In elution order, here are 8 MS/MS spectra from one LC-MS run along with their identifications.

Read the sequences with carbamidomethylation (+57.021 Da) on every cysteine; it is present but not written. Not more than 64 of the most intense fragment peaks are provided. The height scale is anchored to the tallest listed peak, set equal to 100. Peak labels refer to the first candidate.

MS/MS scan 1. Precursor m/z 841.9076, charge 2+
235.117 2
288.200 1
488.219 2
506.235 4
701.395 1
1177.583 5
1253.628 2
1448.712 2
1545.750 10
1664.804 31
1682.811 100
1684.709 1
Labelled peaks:
1682.81  parent
1545.75  y14
1177.58  y10
506.24  b5
488.22  b5-H2O
235.12  b2
1448.71  y13
701.40  y6
288.20  y2
Top hit: HPVGDPSYEGLNEIR (confidence 0.90)
Monoisotopic mass: 1681.8060 Da
Share of listed intensity explained: 79%
From protein: histidine kinase (cckA, A0A0H3C8Q4)
Residues: 342-356
Residues whose order the peaks leave open: V3-D5, P6-E9, G10-E13, I14-R15

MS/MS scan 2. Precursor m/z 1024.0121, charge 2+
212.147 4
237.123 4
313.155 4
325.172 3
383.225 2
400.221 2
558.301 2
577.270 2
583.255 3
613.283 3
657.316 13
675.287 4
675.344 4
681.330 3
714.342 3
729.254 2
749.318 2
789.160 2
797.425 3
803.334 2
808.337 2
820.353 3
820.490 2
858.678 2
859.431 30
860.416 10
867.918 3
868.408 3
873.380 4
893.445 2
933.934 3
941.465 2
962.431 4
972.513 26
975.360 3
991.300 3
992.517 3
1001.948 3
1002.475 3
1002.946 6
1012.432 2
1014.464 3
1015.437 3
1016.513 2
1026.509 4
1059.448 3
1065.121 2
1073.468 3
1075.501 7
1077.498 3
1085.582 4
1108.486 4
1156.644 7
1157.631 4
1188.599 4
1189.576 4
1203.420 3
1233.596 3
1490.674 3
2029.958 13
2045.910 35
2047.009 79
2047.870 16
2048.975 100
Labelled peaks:
859.43  y8
972.51  y9
1075.50  b11
1156.64  y11
873.38  b9-H2O
675.34  y6
1188.60  b12
962.43  b10
313.16  int. PSQ
820.35  b8
803.33  b8-NH3
749.32  b7
577.27  b5
Top hit: M(ox)LTQSDGAAAILPSQTAAER (confidence 0.90)
Monoisotopic mass: 2046.0052 Da
Share of listed intensity explained: 20%
From protein: LPS export ABC transporter periplasmic protein LptC (CCNA_01226, A0A0H3C7M2)
Residues: 1-20
Residues whose order the peaks leave open: M1-S5, D6-G7, P13-S14, Q15-R20

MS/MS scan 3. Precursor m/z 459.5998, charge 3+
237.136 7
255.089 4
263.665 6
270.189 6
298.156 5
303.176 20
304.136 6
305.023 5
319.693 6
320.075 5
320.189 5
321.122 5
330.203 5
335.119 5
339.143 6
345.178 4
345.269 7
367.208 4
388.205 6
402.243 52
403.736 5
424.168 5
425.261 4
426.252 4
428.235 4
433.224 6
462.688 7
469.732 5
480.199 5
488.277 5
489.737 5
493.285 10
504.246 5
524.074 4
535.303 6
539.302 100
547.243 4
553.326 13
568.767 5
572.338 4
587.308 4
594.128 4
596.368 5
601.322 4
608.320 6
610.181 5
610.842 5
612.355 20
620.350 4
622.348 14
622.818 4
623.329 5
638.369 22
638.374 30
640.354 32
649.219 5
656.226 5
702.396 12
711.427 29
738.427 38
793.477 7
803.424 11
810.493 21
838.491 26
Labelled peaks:
539.30  y5
402.24  y4
640.35  b5
638.37  y6
838.49  b7
810.49  a7
612.36  a5
303.18  y3
622.35  b5-H2O
553.33  b4
237.14  int. VH
270.19  b2
319.69  y6++
623.33  b5-NH3
610.84  y11++
488.28  b8++
403.74  y8-H2O++
Top hit: RLPWSVVHVGAR (confidence 0.99)
Monoisotopic mass: 1375.7837 Da
Share of listed intensity explained: 53%
From protein: Glutamate-1-semialdehyde 2,1-aminomutase (CCNA_03241, A0A0H3CCT4)
Residues: 382-393
Residues whose order the peaks leave open: P3-W4, G10-R12

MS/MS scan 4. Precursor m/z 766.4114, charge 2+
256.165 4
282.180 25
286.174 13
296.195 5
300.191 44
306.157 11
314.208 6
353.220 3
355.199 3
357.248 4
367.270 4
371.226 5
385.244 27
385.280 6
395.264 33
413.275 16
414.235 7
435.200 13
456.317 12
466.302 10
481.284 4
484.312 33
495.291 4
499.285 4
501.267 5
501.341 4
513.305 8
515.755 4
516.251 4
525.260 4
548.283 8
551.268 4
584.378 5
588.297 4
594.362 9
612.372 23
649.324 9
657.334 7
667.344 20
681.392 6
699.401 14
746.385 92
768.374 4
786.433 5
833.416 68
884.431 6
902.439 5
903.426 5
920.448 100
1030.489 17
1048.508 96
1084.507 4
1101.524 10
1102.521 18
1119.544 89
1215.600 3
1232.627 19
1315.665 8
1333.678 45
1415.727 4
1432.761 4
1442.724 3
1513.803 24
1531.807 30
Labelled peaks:
920.45  y8
1048.51  y9
746.39  y6
1119.54  y10
833.42  y7
1333.68  y12
300.19  b3
484.31  b5
395.26  b4-H2O
1531.81  parent
385.24  int. VTLA
282.18  b3-H2O
612.37  b6
667.34  y12++
1232.63  y11
1102.52  y10-NH3
1030.49  y9-H2O
413.28  b4
699.40  b7
435.20  y3
286.17  int. TLA
456.32  a5
306.16  y2
1101.52  y10-H2O
466.30  b5-H2O
594.36  b6-H2O
1315.67  y12-H2O
548.28  y4
414.24  int. TLAQ
385.28  a4
314.21  int. VTL
681.39  b7-H2O
786.43  b8
296.20  int. VTL-H2O
584.38  a6
903.43  y8-NH3
902.44  y8-H2O
1415.73  y13-NH3
551.27  y10-H2O++
515.76  y9-H2O++
1215.60  y11-NH3
Top hit: VVTLAQSSPTLEMR (confidence 0.99)
Monoisotopic mass: 1530.8076 Da
Share of listed intensity explained: 89%
From protein: Arginine N-succinyltransferase, beta chain (CCNA_01678, A0A0H3CA03)
Residues: 91-104
Residues whose order the peaks leave open: P9-T10, M13-R14

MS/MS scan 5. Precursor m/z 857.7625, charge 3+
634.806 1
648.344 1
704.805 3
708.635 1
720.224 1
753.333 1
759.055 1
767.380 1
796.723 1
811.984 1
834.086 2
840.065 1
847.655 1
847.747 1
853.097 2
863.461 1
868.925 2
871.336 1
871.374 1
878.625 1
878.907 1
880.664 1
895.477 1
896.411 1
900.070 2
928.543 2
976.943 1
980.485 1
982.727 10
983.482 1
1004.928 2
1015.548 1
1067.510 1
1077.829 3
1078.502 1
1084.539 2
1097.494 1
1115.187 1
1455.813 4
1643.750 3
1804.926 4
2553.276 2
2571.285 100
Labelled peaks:
2571.29  parent
1455.81  y13
1804.93  y16
1643.75  b15
928.54  y8
1084.54  b20++
834.09  y22+++
878.91  b16++
896.41  b8
Top hit: ALDLGCHEGYPGHHVLNALLEQK (confidence 0.90)
Monoisotopic mass: 2570.2700 Da
Share of listed intensity explained: 68%
From protein: DUF885 domain-containing protein (CCNA_03382, A0A0H3CCY9)
Residues: 246-268
Residues whose order the peaks leave open: L2-H7, G9-Y10, P11-V15, N17-L20, E21-K23

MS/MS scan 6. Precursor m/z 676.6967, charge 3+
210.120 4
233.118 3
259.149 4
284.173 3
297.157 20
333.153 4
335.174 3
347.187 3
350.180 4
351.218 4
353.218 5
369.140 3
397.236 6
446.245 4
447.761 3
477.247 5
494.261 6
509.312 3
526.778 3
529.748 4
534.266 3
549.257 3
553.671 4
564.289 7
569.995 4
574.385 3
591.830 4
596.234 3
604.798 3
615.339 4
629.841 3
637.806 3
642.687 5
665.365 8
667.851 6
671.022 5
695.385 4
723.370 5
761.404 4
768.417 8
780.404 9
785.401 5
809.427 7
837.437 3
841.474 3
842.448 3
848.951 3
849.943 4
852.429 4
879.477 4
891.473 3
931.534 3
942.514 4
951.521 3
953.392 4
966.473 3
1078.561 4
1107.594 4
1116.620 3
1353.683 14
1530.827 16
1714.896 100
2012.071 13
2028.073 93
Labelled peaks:
1714.90  y15
2028.07  parent
297.16  b3-NH3
1530.83  y13
809.43  y14++
494.26  y4
667.85  y11++
397.24  b8++
671.02  parent-NH3+++
848.95  y15-H2O++
347.19  y3
Top hit: NAKPSPVVEEVIRDFAEK (confidence 0.90)
Monoisotopic mass: 2027.0688 Da
Share of listed intensity explained: 53%
From protein: Multifunctional fatty acid oxidation complex subunit alpha FadJ (fadJ, A0A0H3CEI3)
Residues: 576-593
Residues whose order the peaks leave open: N1-K3, P6-V7, E9-D14, A16-K18

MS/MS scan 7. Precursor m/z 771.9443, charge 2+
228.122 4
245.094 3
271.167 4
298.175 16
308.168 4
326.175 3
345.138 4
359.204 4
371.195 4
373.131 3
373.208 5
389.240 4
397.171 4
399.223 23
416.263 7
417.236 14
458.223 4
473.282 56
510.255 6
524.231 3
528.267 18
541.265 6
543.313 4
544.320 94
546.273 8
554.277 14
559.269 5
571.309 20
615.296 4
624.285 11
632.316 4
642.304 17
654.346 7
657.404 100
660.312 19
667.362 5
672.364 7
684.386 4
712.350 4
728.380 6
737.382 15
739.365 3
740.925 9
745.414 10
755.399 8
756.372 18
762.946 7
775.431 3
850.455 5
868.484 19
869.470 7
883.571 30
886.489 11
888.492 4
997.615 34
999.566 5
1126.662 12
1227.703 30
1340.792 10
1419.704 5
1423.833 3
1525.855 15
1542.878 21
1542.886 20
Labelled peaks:
657.40  y7
544.32  y6
473.28  y5
997.62  y10
1227.70  y12
883.57  y9
399.22  b4-H2O
1542.89  parent
868.48  b8-H2O
660.31  b6
528.27  b5-H2O
756.37  b7-NH3
642.30  b6-H2O
298.18  b3-H2O
417.24  b4
1126.66  y11
886.49  b8
1340.79  y13
546.27  b5
755.40  b7-H2O
869.47  b8-NH3
762.95  parent-H2O++
416.26  y4
999.57  b9
389.24  a4
458.22  int. LTEN
345.14  int. TEN
1423.83  y14-H2O
Top hit: TTLTENILLAGGAIR (confidence 0.99)
Monoisotopic mass: 1541.8777 Da
Share of listed intensity explained: 71%
From protein: Peptide chain release factor 3 (prfC, A0A0H3C769)
Residues: 26-40
Residues whose order the peaks leave open: G12-R15

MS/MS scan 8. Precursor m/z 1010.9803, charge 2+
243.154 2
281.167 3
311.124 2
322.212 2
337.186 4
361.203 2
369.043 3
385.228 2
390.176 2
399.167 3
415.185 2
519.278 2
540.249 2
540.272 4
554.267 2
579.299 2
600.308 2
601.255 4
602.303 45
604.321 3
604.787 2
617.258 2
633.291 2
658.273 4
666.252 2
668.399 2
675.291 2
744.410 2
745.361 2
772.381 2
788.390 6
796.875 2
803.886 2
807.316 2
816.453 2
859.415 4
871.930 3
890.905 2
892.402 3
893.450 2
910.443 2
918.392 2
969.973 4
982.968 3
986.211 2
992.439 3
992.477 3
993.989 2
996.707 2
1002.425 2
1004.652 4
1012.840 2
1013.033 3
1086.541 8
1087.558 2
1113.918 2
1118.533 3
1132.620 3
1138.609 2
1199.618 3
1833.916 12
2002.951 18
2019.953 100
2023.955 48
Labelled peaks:
602.30  y5
1086.54  y10
788.39  y6
859.42  y7
658.27  b7-NH3
601.26  b6-NH3
1199.62  y11
992.44  b10
600.31  y11++
675.29  b7
918.39  b9-NH3
Top hit: QIGMGMGM(ox)IGGLAWPGCLR (confidence 0.85); none of these (confidence 0.15)
Monoisotopic mass: 2019.9515 Da
Share of listed intensity explained: 22%
From protein: Putative aldolase class 2 protein CC_1201 (CC_1201, Q9A8Z4)
Residues: 228-246
Residues whose order the peaks leave open: Q1-G7, G11-L12, P15-R19

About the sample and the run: Species sampled: Caulobacter vibrioides NA1000. Sample details: strain: NA1000; material: whole cells. The protease used was trypsin. MS instrument: timsTOF Pro.